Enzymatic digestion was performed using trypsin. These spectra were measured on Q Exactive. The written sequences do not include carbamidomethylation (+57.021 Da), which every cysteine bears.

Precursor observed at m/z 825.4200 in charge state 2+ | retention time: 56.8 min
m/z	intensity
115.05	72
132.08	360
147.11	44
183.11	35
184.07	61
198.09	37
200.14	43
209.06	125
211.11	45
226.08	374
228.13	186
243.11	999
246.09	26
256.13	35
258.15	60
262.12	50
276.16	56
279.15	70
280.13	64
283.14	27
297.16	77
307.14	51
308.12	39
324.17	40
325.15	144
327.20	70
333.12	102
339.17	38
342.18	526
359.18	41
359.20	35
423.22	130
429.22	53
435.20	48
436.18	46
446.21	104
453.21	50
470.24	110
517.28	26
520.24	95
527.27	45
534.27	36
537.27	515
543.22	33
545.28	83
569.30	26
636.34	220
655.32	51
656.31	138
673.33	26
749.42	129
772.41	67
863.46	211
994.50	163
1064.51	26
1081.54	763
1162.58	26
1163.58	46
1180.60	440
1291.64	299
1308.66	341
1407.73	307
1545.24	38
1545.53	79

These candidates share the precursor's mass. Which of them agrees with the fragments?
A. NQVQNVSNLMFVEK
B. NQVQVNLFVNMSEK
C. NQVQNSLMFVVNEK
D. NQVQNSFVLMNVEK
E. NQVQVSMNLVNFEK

The answer is E. Matched b and y ion counts: 8 for A, 10 for B, 8 for C, 8 for D and 16 for E.

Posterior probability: 0.99
Fragment annotation:
147.11: y1
200.14: internal QV-CO
226.08: b2-NH3
228.13: internal QV
243.11: b2
246.09: internal MN
258.15: y2-H2O
262.12: internal NF
276.16: y2
324.17: b3-H2O
325.15: b3-NH3
327.20: internal VQV
333.12: internal SMN
342.18: b3
359.18: internal MNL
423.22: y3
446.21: internal QVSM
453.21: b4-NH3
470.24: b4
520.24: y4-NH3
537.27: y4
569.30: b5
636.34: y5
749.42: y6
863.46: y7
994.50: y8
1064.51: y9-NH3
1081.54: y9
1162.58: y10-H2O
1163.58: y10-NH3
1180.60: y10
1291.64: y11-NH3
1308.66: y11
1407.73: y12